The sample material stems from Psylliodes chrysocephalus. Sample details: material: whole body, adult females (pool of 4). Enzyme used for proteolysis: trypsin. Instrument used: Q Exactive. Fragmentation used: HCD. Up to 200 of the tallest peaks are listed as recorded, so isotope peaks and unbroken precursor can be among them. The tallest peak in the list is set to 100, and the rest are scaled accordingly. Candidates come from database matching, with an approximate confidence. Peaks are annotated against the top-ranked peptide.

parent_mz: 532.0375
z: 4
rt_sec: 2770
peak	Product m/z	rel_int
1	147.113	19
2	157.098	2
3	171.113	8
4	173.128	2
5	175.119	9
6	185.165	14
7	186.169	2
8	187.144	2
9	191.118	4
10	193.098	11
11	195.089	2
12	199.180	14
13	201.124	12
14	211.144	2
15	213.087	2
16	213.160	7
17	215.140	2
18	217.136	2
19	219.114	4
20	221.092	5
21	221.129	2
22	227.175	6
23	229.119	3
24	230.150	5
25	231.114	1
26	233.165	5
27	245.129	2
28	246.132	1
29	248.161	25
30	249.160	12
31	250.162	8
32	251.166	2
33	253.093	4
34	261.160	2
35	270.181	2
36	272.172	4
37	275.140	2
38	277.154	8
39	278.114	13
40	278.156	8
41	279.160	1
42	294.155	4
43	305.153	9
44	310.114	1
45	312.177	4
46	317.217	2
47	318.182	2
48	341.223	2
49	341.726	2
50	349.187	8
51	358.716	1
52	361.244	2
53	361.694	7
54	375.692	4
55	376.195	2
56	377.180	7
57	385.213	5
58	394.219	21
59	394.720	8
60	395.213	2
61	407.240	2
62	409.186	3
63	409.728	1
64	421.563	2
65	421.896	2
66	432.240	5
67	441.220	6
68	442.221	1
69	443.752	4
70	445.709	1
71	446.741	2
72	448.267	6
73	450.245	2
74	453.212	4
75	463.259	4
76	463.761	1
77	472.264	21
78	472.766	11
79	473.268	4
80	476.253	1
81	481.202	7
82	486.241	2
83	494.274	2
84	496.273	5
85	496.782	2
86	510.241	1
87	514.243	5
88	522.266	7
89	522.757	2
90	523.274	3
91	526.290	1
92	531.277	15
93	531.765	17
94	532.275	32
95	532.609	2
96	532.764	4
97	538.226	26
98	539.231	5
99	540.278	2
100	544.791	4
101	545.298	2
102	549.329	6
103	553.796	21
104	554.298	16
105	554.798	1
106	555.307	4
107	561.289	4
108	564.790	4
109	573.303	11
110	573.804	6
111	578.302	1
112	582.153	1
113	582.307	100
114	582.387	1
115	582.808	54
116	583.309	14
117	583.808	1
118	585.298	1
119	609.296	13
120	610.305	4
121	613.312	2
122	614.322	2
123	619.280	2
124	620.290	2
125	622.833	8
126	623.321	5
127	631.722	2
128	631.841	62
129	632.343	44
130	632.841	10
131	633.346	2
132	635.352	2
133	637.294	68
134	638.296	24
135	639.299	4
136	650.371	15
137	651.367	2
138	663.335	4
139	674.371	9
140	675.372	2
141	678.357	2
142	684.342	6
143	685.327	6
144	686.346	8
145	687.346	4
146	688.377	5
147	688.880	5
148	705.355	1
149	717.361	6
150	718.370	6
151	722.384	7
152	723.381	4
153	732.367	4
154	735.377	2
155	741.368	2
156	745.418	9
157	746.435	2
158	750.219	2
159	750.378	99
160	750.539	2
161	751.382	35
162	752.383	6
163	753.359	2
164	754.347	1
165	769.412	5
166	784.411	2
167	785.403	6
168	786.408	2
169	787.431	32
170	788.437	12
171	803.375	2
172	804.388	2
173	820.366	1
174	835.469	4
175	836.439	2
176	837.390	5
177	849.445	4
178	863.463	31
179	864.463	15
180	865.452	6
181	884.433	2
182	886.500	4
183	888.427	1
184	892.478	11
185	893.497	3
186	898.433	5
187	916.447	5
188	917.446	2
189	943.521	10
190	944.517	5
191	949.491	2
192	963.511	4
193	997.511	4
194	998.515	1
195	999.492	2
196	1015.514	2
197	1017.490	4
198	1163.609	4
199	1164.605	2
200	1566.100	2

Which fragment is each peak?
147.113 (y1), 248.161 (y2), 361.244 (y3), 549.329 (y5), 650.371 (y6), 787.431 (y7), 394.219 (y7²⁺), 886.500 (y8), 443.752 (y8²⁺), 943.521 (y9), 472.264 (y9²⁺), 553.796 (y10²⁺), 1163.609 (y11), 582.307 (y11²⁺), 631.841 (y12²⁺), 421.563 (y12³⁺), 688.377 (y13²⁺), 229.119 (b2), 481.202 (b4), 538.226 (b5), 637.294 (b6), 750.378 (b7), 375.692 (b7²⁺), 863.463 (b8), 230.150 (y2-H2O), 385.213 (y7-H2O²⁺), 463.259 (y9-H2O²⁺), 544.791 (y10-H2O²⁺), 573.303 (y11-H2O²⁺), 622.833 (y12-H2O²⁺), 623.321 (y12-NH3²⁺), 619.280 (b6-H2O), 732.367 (b7-H2O), 201.124 (a2), 453.212 (a4), 609.296 (a6), 722.384 (a7), 835.469 (a8), 157.098 (internal GV), 185.165 (internal VL-CO), 187.144 (internal IT-CO), 193.098 (internal GY-CO), 195.089 (internal HG), 199.180 (internal LI-CO), 213.160 (internal VL), 215.140 (internal IT), 221.092 (internal GY), 227.175 (internal LI), 253.093 (internal DH), 270.181 (internal GVL), 278.114 (internal GYG), 294.155 (internal HGV), 310.114 (internal DHG), 377.180 (internal VGYG), 407.240 (internal HGVL), 409.186 (internal DHGV), 186.169 (internal VL-CO isotope), 376.195 (b7²⁺ isotope), 394.720 (y7²⁺ isotope), 421.896 (y12³⁺ isotope), 463.761 (y9-H2O²⁺ isotope), 472.766 (y9²⁺ isotope), 473.268 (y9²⁺ 2nd isotope), 539.231 (b5 isotope), 545.298 (y10-H2O²⁺ isotope), 554.298 (y10²⁺ isotope), 554.798 (y10²⁺ 2nd isotope), 573.804 (y11-H2O²⁺ isotope), 582.808 (y11²⁺ isotope), 583.309 (y11²⁺ 2nd isotope), 583.808 (y11²⁺ 3rd isotope), 610.305 (a6 isotope), 632.343 (y12²⁺ isotope), 632.841 (y12²⁺ 2nd isotope), 633.346 (y12²⁺ 3rd isotope), 638.296 (b6 isotope), 639.299 (b6 2nd isotope), 688.880 (y13²⁺ isotope), 723.381 (a7 isotope), 751.382 (b7 isotope), 752.383 (b7 2nd isotope), 788.437 (y7 isotope), 864.463 (b8 isotope), 944.517 (y9 isotope), 1164.605 (y11 isotope)

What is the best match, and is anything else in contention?
DLDHGVLIVGYGVHTTSITK (99%)

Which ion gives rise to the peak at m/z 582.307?
The ion at m/z 582.307 is y11²⁺, corresponding to the last 11 residues (GYGVHTTSITK), charge 2+.